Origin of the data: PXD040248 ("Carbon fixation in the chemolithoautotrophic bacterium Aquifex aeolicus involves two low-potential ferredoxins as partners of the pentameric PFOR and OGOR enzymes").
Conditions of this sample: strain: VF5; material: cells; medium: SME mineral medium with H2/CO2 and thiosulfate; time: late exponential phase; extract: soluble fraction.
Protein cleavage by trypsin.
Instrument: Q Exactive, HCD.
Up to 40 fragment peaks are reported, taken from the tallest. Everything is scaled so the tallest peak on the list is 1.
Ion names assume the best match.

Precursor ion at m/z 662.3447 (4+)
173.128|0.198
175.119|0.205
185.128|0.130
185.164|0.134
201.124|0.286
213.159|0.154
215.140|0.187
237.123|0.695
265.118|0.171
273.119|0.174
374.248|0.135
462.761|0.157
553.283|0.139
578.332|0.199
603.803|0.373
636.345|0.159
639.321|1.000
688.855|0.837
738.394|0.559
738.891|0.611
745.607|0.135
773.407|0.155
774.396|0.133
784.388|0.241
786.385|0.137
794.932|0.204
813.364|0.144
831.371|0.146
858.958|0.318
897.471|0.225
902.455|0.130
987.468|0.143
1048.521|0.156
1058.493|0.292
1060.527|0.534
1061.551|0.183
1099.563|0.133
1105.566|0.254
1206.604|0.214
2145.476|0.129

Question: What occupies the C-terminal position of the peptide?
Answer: It is arginine (R).

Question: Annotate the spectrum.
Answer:
a2	173.128
y1	175.119
int. AI	185.128
int. IV-28	185.164
b2	201.124
int. IV	213.159
y3	374.248
y9^2	553.283
y10^2	603.803
y5	636.345
y11^2	639.321
y12^2	688.855
y13^2	738.394
y13^2+i	738.891
y6	773.407
y14^2	794.932
b8-18	813.364
b8	831.371
y16^2	858.958
b10	987.468
y8	1048.521
b11	1058.493
y9	1105.566
y10	1206.604

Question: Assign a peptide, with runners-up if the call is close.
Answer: {"LSN[Deamidated]GETVEVGAIVVATGFQHFDAKR": 0.90}

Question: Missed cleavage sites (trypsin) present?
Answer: 1 found, after K24.

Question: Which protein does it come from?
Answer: Heterodisulfide reductase subunit A (hdrA, O66715), residues 95 to 119.